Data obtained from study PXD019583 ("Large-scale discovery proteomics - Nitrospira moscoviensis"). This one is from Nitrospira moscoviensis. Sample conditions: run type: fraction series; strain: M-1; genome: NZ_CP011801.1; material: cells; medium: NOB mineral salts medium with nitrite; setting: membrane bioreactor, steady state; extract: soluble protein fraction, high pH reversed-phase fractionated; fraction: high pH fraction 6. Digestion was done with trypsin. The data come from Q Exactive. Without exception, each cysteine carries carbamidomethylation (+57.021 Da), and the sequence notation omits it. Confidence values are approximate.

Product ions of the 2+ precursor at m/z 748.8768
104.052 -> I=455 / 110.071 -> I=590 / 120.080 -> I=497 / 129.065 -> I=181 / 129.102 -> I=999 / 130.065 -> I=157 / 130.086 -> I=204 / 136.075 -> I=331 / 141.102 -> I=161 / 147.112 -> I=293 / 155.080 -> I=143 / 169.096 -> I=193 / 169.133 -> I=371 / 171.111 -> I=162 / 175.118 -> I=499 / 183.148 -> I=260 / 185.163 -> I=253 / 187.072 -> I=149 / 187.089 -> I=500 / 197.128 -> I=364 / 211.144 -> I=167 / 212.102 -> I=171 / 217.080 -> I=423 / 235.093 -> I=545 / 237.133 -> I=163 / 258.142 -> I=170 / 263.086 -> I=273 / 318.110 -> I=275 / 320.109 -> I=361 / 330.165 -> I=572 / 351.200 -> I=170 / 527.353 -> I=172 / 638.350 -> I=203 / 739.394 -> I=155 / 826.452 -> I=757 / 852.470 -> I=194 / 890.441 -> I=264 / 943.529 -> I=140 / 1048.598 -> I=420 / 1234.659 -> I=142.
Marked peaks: 104.052 [Imm-M], 120.080 [Imm-F], 129.102 [y1-H2O+], 130.086 [y1-NH3+], 147.112 [y1+], 235.093 [a2+], 258.142 [int(SIG)], 263.086 [b2+], 318.110 [int(MGE)], 320.109 [b3+], 351.200 [y3+], 638.350 [y6+], 739.394 [y7+], 852.470 [y8+], 1048.598 [y10+], 1234.659 [y12+]
Match: MMGEPVITSSIGFK
Confidence in the match: 99%
Modified residues: none; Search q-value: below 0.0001; Source protein: asparagine synthase (glutamine-hydrolyzing) (NITMOv2_3394, A0A0K2GFQ5); Location: 278-291; Taxon: Nitrospira moscoviensis; Neutral mass: 1495.739 Da; Stretches of unproven order: P5-V6, S9-I11, G12-F13